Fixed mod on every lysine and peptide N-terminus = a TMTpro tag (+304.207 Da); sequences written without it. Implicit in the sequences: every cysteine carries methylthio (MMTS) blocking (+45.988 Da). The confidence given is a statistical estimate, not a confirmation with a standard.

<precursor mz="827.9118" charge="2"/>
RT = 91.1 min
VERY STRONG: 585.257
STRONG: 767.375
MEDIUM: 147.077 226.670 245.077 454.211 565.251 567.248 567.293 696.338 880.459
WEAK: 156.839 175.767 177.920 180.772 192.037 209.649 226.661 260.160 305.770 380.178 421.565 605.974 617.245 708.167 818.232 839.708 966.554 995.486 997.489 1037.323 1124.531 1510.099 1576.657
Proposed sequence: CIEALDELASLQ (confidence 99%)
Modifications: only the fixed ones; Molecular formula: C64[13C]7H120N14[15N]2O24S2; Precursor error: -11.3 ppm; Bond coverage: 9 of 11; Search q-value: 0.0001; Source protein: PC4 and SFRS1-interacting protein (PSIP1, O75475); Protein positions: 373-384; Taxon: Homo sapiens; Measured neutral mass: 1653.809 Da; Order not shown by the fragments: L8-S10
Fragment matches: 147.077 is y1, 260.160 is y2, 454.211 is b1, 567.293 is b2, 696.338 is b3, 767.375 is b4, 880.459 is b5, 995.486 is b6, 1124.531 is b7

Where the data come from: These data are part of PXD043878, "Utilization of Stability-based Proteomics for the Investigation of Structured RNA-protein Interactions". The sample analysed here came from Homo sapiens. Sample conditions: strain: LNCaP; material: nuclear lysate. The protease here was trypsin. Mass spectrometer Orbitrap Exploris 480, fragmentation HCD.